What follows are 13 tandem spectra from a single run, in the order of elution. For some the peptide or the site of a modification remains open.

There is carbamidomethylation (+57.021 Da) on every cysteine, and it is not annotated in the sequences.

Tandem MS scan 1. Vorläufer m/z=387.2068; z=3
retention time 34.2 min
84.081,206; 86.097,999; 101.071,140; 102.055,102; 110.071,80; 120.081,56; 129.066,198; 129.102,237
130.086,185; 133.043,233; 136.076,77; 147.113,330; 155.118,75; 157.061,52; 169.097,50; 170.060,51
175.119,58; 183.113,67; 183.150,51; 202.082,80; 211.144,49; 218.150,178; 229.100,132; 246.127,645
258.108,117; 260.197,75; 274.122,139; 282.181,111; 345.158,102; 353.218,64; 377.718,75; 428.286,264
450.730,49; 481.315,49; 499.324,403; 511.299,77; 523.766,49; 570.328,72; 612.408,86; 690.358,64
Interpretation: no confident match

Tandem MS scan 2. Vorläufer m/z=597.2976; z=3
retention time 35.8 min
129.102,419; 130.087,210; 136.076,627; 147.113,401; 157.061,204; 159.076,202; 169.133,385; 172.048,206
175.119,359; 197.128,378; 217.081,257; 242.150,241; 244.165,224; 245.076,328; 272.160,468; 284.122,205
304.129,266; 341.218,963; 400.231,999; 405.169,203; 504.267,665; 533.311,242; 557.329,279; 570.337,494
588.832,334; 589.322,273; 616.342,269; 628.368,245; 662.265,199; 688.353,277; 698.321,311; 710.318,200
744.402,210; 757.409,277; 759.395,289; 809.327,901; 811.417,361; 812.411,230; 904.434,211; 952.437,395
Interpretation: KLTDVAEECQNNQLK
Reliability: 90%
Modifications: only the fixed ones
Precursor mass error: +1.9 ppm
Cleavages seen: 7 of 14
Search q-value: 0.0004
Fragment matches: 129.102 -> y1-H2O, 130.087 -> y1-NH3, 147.113 -> y1, 557.329 -> b5, 616.342 -> y5, 628.368 -> b6, 744.402 -> y6, 757.409 -> b7, 904.434 -> y7

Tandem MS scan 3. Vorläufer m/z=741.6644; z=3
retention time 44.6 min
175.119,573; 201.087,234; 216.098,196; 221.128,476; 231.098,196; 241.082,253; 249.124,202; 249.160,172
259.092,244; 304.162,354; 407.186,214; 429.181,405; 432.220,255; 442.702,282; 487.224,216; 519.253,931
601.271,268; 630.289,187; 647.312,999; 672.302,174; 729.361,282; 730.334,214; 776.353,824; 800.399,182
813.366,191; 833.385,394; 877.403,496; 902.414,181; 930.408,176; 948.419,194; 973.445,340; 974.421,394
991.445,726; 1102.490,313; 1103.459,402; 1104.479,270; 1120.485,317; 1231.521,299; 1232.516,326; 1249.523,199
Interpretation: [Carbamyl]-MKPAMETAAEENTEQSQER
Reliability: 55%
Other possibilities: MK[Carbamyl]PAMETAAEENTEQSQER - 25%
Too few site-determining ions to place the modification firmly.
Fragment matches for the first candidate: 175.119 -> y1, 201.087 -> int AE, 216.098 -> int NT, 231.098 -> int ET, 241.082 -> int EE-H2O, 259.092 -> int EE, 304.162 -> y2, 429.181 -> int PAME, 432.220 -> y3, 487.224 -> y8-H2O++, 519.253 -> y4, 630.289 -> y5-NH3, 647.312 -> y5, 776.353 -> y6, 877.403 -> y7, 974.421 -> y8-NH3, 991.445 -> y8, 1103.459 -> y9-NH3, 1120.485 -> y9, 1231.521 -> y10-H2O, 1232.516 -> y10-H2O 13C, 1249.523 -> y10

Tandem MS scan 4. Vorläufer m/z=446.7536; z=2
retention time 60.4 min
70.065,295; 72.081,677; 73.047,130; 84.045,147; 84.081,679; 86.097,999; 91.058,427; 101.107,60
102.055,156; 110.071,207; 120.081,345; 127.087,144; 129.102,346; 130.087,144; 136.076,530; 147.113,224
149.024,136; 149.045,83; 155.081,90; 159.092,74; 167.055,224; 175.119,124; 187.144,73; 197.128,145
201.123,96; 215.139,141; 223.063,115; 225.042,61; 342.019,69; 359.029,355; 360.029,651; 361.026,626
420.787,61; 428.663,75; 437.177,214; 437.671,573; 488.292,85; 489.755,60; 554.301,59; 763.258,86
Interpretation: no reliable match

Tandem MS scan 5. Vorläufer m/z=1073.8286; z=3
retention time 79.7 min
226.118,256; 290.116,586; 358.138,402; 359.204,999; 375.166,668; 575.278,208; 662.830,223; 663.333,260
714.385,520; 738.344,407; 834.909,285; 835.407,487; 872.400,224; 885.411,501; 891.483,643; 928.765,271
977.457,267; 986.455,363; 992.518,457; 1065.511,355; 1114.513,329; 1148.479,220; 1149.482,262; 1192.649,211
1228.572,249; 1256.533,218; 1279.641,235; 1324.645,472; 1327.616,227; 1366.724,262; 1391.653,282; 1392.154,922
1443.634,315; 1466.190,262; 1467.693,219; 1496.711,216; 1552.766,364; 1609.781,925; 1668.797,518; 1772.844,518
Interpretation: AAM[Oxidation]FPETLDEGMQ[Deamidated]IPSTQFDAAHPTNVQR
Reliability: 55%
Fragment matches: 226.118 -> b3-CH4SO, 290.116 -> b3, 714.385 -> y6, 834.909 -> y15++, 835.407 -> y15++ 13C, 977.457 -> y26+++, 1114.513 -> y20++, 1228.572 -> y22++, 1392.154 -> y25++, 1467.693 -> y13-NH3, 1668.797 -> y15

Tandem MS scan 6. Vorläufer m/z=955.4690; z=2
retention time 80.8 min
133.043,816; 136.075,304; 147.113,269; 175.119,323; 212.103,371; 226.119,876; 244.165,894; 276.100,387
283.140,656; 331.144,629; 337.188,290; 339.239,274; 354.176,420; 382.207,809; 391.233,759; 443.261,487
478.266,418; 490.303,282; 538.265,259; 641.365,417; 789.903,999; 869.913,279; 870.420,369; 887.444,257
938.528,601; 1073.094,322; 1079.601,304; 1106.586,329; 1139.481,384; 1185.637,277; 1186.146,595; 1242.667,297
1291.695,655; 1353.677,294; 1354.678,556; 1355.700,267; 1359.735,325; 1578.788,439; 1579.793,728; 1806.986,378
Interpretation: VACPQCNAEYLIVFPK as its M+1 isotope
Reliability: 85%
Modifications: only the fixed ones
Cleavages seen: 8 of 15
Protein match: E3 ubiquitin-protein ligase MARCHF5 (Marchf5, Q3KNM2)
Location: 63-78
Fragment matches: 133.043 -> C(cam) immonium, 136.075 -> Y immonium, 147.113 -> y1, 244.165 -> y2, 331.144 -> b3, 391.233 -> y3, 490.303 -> y4, 789.903 -> y13++, 869.913 -> y14++, 870.420 -> y14++ 13C, 1079.601 -> y9, 1353.677 -> y11, 1354.678 -> y11 13C, 1578.788 -> y13, 1579.793 -> y13 13C

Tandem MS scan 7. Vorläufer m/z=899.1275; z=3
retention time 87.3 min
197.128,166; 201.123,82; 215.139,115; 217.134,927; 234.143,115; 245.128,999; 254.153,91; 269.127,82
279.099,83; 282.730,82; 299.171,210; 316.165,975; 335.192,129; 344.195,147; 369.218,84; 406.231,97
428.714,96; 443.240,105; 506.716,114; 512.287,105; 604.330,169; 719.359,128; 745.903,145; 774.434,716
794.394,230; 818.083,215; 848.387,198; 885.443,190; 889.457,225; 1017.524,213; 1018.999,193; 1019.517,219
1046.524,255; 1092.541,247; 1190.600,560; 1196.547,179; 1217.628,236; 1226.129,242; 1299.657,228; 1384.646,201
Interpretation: PFAPVFFQSDDKVSLQDPSALATSK
Reliability: 99%
Modifications: none
Precursor mass error: +2.4 ppm
Cleavages seen: 12 of 24
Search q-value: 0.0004
Protein match: Microtubule-associated protein 2 (Map2, P20357)
Location: 338-362
Fragment matches: 197.128 -> int PV, 201.123 -> int SL, 217.134 -> a2, 234.143 -> y2, 245.128 -> b2, 316.165 -> b3, 335.192 -> y3, 344.195 -> int PVF, 406.231 -> y4, 512.287 -> b5, 774.434 -> y8, 889.457 -> y9, 1017.524 -> y10, 1018.999 -> y19++, 1092.541 -> y20++, 1190.600 -> y22++, 1217.628 -> y12, 1226.129 -> y23++, 1299.657 -> y24++

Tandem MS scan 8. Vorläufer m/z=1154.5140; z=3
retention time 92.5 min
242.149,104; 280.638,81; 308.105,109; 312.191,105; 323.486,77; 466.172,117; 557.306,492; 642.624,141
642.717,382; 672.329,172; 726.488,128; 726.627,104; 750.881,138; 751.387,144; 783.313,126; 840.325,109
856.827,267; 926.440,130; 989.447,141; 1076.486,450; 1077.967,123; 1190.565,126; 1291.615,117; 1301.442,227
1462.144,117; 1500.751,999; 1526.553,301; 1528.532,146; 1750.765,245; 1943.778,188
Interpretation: FCASGPYGGEDCPQWM[Oxidation]VPITISTSEDPNQAK as its M+3 isotope
Reliability: 80%
Other possibilities: FCASGPYGGEDCPQW[Oxidation]MVPITISTSEDPNQAK as its M+3 isotope - 5%
Too few site-determining ions to place the modification firmly.
Protein match: Puromycin-sensitive aminopeptidase (Npepps, Q11011)
Location: 527-557
Fragment matches for the first candidate: 308.105 -> b2, 312.191 -> int PIT, 466.172 -> b4, 557.306 -> y5, 672.329 -> y6, 750.881 -> y14++, 751.387 -> y14++ 13C, 783.313 -> b7, 840.325 -> b8, 989.447 -> y9, 1076.486 -> y10, 1301.442 -> b12, 1500.751 -> y14, 1526.553 -> b14

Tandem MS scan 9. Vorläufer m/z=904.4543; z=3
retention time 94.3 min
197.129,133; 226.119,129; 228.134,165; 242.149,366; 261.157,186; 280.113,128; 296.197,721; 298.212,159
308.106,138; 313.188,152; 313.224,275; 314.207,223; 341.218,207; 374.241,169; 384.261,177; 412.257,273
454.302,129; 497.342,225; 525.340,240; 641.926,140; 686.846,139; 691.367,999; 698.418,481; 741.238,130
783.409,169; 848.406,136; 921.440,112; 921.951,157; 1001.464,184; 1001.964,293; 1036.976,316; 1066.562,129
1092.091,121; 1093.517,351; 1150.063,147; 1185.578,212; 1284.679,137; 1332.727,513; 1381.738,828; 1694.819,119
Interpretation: ALGVALLACFCSDPELASHPQVLNK as its M+1 isotope
Reliability: 90%
Modifications: only the fixed ones
Cleavages seen: 12 of 24
Protein match: Neurochondrin (Ncdn, Q9Z0E0)
Location: 105-129
Fragment matches: 228.134 -> int GVA, 242.149 -> b3, 261.157 -> y2, 298.212 -> int ALL, 313.224 -> a4, 341.218 -> b4, 374.241 -> y3, 384.261 -> a5, 412.257 -> b5, 497.342 -> a6, 525.340 -> b6, 698.418 -> y6, 921.440 -> y16++, 1001.464 -> y17++, 1001.964 -> y17++ 13C, 1036.976 -> y18++, 1093.517 -> y19++, 1150.063 -> y20++, 1185.578 -> y21++, 1332.727 -> y12, 1694.819 -> y15

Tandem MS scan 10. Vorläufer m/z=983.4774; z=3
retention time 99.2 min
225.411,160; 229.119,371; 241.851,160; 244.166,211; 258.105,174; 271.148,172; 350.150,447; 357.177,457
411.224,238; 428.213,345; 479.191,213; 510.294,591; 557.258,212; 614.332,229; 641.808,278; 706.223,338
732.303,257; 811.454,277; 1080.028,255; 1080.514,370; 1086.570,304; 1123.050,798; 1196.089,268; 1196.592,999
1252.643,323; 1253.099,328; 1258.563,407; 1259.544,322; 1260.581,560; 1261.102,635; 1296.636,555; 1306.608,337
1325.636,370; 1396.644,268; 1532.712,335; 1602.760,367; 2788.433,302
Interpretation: VEQAEFSDLNLVAHAN[Deamidated]GGFSVDMEVLR
Reliability: 35%
Other possibilities: VEQAEFSDLN[Deamidated]LVAHANGGFSVDMEVLR - 20%
Too few site-determining ions to place the modification firmly.
Fragment matches for the first candidate: 229.119 -> b2, 357.177 -> b3, 428.213 -> b4, 557.258 -> b5, 1123.050 -> y21++, 1196.592 -> y22++, 1261.102 -> y23++, 1296.636 -> y24++, 1306.608 -> y12-H2O, 1532.712 -> y14

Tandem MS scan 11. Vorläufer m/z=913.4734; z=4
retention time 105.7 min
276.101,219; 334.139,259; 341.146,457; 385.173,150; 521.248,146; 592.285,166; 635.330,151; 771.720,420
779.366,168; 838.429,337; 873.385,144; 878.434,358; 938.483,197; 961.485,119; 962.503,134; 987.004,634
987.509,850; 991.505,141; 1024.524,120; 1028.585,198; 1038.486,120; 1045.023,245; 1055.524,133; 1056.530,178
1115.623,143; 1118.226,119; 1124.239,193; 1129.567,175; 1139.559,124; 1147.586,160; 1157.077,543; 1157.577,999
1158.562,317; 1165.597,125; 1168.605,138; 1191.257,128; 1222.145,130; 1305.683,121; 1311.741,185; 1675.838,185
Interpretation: GEFLTTASMVSVLPQDPSLPCIHLFTATPHPER as its M+2 isotope
Reliability: 90%
Modifications: only the fixed ones
Cleavages seen: 9 of 32
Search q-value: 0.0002
Protein match: Secernin-3 (Scrn3, Q3TMH2)
Location: 272-304
Fragment matches: 334.139 -> b3, 341.146 -> int PQD, 521.248 -> y4-NH3, 635.330 -> y5, 771.720 -> y20+++, 838.429 -> y14++, 938.483 -> y16++, 987.004 -> y17++, 987.509 -> y17++ 13C, 1038.486 -> y9-NH3, 1055.524 -> y9, 1056.530 -> y9 13C, 1157.077 -> y20++, 1157.577 -> y20++ 13C, 1168.605 -> y10, 1305.683 -> y11, 1675.838 -> y14

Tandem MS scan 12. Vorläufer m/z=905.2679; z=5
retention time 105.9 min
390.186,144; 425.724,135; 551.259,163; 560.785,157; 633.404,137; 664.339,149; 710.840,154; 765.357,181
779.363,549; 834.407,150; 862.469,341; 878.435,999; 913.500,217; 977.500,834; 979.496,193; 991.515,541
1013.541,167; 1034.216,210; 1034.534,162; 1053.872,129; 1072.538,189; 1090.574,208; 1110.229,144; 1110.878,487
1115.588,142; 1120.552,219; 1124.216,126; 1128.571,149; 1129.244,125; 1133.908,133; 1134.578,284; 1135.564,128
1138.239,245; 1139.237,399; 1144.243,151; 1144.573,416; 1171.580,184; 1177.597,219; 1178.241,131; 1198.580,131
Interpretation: NLLEM[Oxidation]TFECQNLGKLTTVQIGHDNSGLLAKWLVDCVMVR as its M+3 isotope
Reliability: 40%
Other possibilities: N[Deamidated]LLEM[Oxidation]TFECQNLGKLTTVQIGHDNSGLLAKWLVDCVMVR as its M+2 isotope - 5%; NLLEM[Oxidation]TFECQN[Deamidated]LGKLTTVQIGHDNSGLLAKWLVDCVMVR as its M+2 isotope - 5%
The extra dalton could be deamidation or an isotope peak.
Fragment matches for the first candidate: 390.186 -> y6++, 664.339 -> y5, 779.363 -> y6, 878.435 -> y7, 991.515 -> y8, 1177.597 -> y9

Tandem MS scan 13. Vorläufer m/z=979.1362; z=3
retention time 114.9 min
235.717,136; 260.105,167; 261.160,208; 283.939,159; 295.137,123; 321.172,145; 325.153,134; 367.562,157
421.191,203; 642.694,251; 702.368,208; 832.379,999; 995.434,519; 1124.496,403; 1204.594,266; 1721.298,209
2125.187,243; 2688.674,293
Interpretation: FLCPAIMSPSLFGLM[Oxidation]QEYPDEQTSR as its M+2 isotope
Reliability: 55%
Other possibilities: FLCPAIM[Oxidation]SPSLFGLMQEYPDEQTSR as its M+2 isotope - 35%
Too few site-determining ions to place the modification firmly.
Protein match: Ras/Rap GTPase-activating protein SynGAP (Syngap1, F6SEU4)
Location: 597-621
Fragment matches for the first candidate: 261.160 -> b2, 421.191 -> b3, 702.368 -> b6, 832.379 -> y7, 995.434 -> y8, 1124.496 -> y9

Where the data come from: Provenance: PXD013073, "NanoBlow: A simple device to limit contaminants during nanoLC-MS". Material from Mus musculus was analysed. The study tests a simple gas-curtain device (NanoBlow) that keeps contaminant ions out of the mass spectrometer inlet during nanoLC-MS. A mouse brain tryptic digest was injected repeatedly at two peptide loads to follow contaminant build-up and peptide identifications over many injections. Sample conditions: material: brain tryptic digest; dose: 100 ng peptide injected. Proteins were proteolysed with trypsin. MS2 spectra: HCD, acquired on Q Exactive.